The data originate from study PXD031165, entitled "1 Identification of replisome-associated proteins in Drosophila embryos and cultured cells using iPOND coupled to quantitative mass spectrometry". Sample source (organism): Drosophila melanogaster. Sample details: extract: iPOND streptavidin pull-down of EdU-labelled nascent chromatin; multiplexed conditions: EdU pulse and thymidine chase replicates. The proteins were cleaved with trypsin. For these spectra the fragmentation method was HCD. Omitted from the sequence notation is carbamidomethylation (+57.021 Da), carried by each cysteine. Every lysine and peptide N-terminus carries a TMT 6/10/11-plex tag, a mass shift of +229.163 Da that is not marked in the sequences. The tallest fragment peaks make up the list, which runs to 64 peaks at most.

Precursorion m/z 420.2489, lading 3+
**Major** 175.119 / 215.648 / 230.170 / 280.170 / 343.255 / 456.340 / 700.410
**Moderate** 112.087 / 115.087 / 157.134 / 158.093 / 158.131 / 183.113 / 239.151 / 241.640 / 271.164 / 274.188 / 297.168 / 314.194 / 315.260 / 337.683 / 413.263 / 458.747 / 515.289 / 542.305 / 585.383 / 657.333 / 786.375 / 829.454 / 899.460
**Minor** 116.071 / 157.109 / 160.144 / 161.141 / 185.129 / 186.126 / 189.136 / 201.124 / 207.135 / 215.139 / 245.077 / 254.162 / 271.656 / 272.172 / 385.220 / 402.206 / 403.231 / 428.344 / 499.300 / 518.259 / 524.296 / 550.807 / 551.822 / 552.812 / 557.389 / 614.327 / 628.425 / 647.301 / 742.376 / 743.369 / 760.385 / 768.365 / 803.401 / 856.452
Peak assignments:
mz,ion
175.12,y1
215.65,y3^2+
280.17,y4^2+
337.68,y5^2+
803.40,y6
402.21,y6^2+
458.75,y7^2+
343.26,b1
456.34,b2
585.38,b3
700.41,b4
829.45,b5
157.11,y1-18
158.09,y1-17
314.19,y2-17
413.26,y3-17
207.14,y3-17^2+
542.31,y4-17
271.16,y4-18^2+
271.66,y4-17^2+
657.33,y5-17
786.38,y6-17
899.46,y7-17
315.26,a1
428.34,a2
557.39,a3
245.08,int ED
385.22,int EVR
112.09,Imm-R-17
230.17,cleaved tag
Peptide: LLEDEVRR
How sure: confident
Modified residues: only the fixed ones
Intensity explained: 73%
Backbone bonds with an ion: 6 of 7
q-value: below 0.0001
Taxon: Drosophila melanogaster
Order not shown by the fragments: V6-R7